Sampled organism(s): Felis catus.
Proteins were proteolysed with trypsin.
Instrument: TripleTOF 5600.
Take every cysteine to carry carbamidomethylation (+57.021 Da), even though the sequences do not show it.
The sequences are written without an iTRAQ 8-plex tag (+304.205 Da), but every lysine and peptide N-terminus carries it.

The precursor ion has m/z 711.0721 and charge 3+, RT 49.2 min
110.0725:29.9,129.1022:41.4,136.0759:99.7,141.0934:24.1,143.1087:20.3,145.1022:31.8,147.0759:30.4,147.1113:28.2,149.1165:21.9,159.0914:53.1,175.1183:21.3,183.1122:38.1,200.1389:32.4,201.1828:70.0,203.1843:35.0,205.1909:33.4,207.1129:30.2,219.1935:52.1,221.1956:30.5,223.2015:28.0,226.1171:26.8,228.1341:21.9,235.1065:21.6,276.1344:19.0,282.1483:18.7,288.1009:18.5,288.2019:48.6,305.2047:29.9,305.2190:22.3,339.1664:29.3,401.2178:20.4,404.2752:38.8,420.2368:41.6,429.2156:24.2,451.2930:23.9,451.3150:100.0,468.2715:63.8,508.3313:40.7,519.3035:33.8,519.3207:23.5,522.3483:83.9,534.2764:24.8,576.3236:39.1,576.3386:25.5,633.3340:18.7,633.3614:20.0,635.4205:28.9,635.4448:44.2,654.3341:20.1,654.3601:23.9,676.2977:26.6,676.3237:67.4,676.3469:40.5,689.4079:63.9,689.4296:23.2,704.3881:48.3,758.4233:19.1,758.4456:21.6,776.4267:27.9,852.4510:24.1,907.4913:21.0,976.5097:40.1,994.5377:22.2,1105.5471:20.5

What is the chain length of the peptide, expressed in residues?
It contains 14 residues.

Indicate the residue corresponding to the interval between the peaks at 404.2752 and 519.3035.
That is a gap of 115.0283, so it matches aspartate (D) (residue mass 115.0269).

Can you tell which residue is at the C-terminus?
It is lysine (K).

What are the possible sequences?
VDGISMSFQNLLAK
How sure: 99%

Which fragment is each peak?
451.32 y1+
522.35 y2+
635.44 y3+
404.28 b1+
519.30 b2+
576.32 b3+
689.41 b4+
776.43 b5+
907.49 b6+
994.54 b7+
758.45 b5-H2O+
976.51 b7-H2O+

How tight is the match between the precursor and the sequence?
Theoretical m/z = 711.0729, thus error = -1.1 ppm.

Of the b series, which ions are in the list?
b1, b2, b3, b4, b5, b6 and b7.

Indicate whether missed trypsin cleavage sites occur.
Missed sites: 0.

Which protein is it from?
AP-3 complex subunit delta domain-containing protein (AP3D1, A0ABI8AS10), residues 1137 to 1150.